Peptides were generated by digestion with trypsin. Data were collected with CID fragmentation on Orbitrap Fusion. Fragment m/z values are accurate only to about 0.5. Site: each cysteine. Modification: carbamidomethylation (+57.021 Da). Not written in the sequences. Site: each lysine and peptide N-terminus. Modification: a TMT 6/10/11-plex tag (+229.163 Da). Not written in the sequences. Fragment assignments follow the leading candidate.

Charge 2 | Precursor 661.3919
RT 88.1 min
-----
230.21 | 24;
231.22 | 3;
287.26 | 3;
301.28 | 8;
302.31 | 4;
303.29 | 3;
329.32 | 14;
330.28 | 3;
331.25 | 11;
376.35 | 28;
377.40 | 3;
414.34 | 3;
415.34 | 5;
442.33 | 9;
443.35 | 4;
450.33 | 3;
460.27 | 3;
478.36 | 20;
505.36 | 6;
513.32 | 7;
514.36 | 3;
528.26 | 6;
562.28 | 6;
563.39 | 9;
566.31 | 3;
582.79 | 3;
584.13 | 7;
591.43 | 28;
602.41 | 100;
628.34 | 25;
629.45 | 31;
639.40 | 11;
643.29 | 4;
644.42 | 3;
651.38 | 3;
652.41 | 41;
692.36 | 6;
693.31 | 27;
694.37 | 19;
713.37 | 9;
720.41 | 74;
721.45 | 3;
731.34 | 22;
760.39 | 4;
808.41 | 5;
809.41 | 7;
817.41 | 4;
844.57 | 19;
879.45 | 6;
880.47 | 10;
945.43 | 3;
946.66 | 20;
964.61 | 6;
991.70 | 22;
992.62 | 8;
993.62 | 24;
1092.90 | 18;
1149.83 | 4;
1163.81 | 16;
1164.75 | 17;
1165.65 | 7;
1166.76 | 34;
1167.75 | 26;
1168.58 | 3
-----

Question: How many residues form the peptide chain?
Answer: It contains 7 residues.

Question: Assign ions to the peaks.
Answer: y1 +K = 376.35; y2 +E = 505.36; y3 +P = 602.41; y4 +E = 731.34; y5 +L = 844.57; y6 +F = 991.70; b1 +T = 331.25; b2 +F = 478.36; b3 +L = 591.43; b4 +E = 720.41; b5 +P = 817.41; b6 +E = 946.66; y4-H2O = 713.37; b2-H2O = 460.27; a2 = 450.33; a3 = 563.39; prec-H2O²⁺ = 652.41; y1 13C = 377.40; b4 13C = 721.45; y6 13C = 992.62

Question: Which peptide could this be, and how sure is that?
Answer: TFLEPEK (0.99)

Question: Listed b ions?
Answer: b1, b2, b3, b4, b5 and b6.